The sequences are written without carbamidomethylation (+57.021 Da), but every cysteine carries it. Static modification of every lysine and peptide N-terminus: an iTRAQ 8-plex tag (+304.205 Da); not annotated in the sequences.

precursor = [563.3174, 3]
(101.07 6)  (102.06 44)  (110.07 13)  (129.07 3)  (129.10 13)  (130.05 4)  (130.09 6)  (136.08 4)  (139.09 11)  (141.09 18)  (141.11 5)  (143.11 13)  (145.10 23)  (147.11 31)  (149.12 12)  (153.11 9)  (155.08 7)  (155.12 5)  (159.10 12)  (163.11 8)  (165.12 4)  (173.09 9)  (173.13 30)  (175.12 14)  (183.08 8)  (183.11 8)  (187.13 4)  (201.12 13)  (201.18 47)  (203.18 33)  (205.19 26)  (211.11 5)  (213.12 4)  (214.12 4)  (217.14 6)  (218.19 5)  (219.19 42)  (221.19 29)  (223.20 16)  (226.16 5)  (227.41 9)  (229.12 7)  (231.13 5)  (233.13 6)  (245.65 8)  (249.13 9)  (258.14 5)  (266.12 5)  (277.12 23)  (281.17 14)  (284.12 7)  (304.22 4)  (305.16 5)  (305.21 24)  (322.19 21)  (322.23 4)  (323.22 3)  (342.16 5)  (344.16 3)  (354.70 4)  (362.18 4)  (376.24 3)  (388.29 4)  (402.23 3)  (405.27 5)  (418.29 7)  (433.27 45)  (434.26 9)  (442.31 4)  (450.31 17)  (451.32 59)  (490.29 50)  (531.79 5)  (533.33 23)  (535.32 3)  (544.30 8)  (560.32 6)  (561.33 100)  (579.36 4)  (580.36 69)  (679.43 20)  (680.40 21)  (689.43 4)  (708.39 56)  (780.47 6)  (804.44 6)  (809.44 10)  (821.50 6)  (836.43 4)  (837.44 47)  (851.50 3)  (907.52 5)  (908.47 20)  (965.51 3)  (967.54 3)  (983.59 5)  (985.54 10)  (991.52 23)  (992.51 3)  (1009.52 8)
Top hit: QGAFEATVEK (almost certain)
Monoisotopic mass: 1686.9402 Da | Bond coverage: 9 of 9 | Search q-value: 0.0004 | From protein: Spectrin repeat containing nuclear envelope protein 2 (A0A8C2SF74) | Organism: Capra hircus | Neutral mass: 1686.930 Da
Annotation: 101.07 Imm-Q, 102.06 Imm-E, 405.27 a1, 433.27 b1, 451.32 y1, 490.29 b2, 533.33 a3, 544.30 b3-17, 561.33 b3, 580.36 y2, 679.43 y3, 680.40 a4, 708.39 b4, 780.47 y4, 809.44 a5, 837.44 b5, 851.50 y5, 908.47 b6, 991.52 b7-18, 1009.52 b7

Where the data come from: Species: Capra hircus. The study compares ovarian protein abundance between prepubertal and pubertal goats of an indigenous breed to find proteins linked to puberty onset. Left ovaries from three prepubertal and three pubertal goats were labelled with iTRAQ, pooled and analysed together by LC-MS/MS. Experimental condition: strain: Anhui white goat; material: ovary; itraq mix: prepubertal and pubertal ovaries. enzyme=trypsin. MS/MS acquired on Q Exactive HF.